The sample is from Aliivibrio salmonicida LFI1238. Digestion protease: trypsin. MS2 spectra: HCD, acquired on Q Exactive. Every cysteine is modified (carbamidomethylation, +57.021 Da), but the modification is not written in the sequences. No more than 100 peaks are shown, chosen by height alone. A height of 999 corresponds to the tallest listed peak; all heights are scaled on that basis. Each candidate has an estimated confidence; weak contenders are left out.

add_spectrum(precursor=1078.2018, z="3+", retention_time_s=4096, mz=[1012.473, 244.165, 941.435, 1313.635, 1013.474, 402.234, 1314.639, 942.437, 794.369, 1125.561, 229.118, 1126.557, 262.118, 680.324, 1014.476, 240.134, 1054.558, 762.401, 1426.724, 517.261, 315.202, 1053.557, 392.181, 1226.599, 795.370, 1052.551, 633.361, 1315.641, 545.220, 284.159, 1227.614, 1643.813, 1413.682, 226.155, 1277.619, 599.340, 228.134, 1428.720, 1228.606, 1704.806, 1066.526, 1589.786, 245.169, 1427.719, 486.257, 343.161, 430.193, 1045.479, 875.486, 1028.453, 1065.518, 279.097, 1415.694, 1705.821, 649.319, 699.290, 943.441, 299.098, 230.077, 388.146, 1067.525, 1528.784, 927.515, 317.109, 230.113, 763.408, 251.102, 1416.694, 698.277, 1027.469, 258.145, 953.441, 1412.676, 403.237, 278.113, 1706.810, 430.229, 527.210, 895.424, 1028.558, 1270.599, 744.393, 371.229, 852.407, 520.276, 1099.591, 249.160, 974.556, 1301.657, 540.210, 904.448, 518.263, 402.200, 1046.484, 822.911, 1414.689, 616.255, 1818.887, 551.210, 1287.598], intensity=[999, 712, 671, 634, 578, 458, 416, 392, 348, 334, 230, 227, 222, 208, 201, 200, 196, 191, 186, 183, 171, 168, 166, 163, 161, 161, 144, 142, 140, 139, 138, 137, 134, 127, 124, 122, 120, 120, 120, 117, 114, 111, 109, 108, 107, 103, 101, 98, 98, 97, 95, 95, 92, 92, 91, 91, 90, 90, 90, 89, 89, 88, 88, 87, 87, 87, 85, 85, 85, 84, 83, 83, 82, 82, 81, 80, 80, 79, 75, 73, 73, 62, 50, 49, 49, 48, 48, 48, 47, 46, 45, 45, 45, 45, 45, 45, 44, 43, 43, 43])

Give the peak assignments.
244.165 → y2 +PK
315.202 → y3 +A
402.234 → y4 +S
517.261 → y5 +D
680.324 → y6 +Y
794.369 → y7 +N
941.435 → y8 +F
1012.473 → y9 +A
1125.561 → y10 +I
1226.599 → y11 +T
1313.635 → y12 +S
1426.724 → y13 +L
1589.786 → y14 +Y
1704.806 → y15 +D
229.118 → b2 +LD
343.161 → b3 +N
430.193 → b4 +S
545.220 → b5 +D
616.255 → b6 +A
1045.479 → b10
1287.598 → b12 +IE
1415.694 → b13 +K
1528.784 → b14 +L
1643.813 → b15 +D
226.155 → y2-H2O
527.210 → b5-H2O
699.290 → b7-H2O
1027.469 → b10-H2O
1028.453 → b10-NH3
895.424 → b16-NH3^2
402.200 → a4
228.134 → int(QV)
230.077 → int(DN)
230.113 → int(TQ)
240.134 → int(EK-H2O)
251.102 → int(DY-CO)
258.145 → int(EK)
262.118 → int(FN)
278.113 → int(NY)
279.097 → int(DY)
299.098 → int(DNS-H2O)
317.109 → int(DNS)
371.229 → int(IEK)
388.146 → int(NSDA)
392.181 → int(LDY)
430.229 → int(TTQV)
486.257 → int(EKLD)
520.276 → int(KLDY)
540.210 → int(FNYD)
245.169 → y2 iso1
403.237 → y4 iso1
518.263 → y5 iso1
795.370 → y7 iso1
942.437 → y8 iso1
943.441 → y8 iso2
1013.474 → y9 iso1
1014.476 → y9 iso2
1046.484 → b10 iso1
1126.557 → y10 iso1
1314.639 → y12 iso1
1315.641 → y12 iso2
1416.694 → b13 iso1
1427.719 → y13 iso1
1428.720 → y13 iso2
1705.821 → y15 iso1
1706.810 → y15 iso2

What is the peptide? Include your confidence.
LDNSDATTQVIEKLDYLSTIAFNYDSAPK
Confidence in the match: 0.99

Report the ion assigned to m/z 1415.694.
The peak at m/z 1415.694 belongs to b13, i.e. the first 13 residues (LDNSDATTQVIEK), charge 1+.

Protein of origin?
AMP-binding acetyl-CoA synthetase (VSAL_I0631, B6ENH5), residues 123 to 151.

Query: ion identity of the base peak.
m/z: 1012.473 | Ion: y9 | Description: the last 9 residues (AFNYDSAPK), charge 1+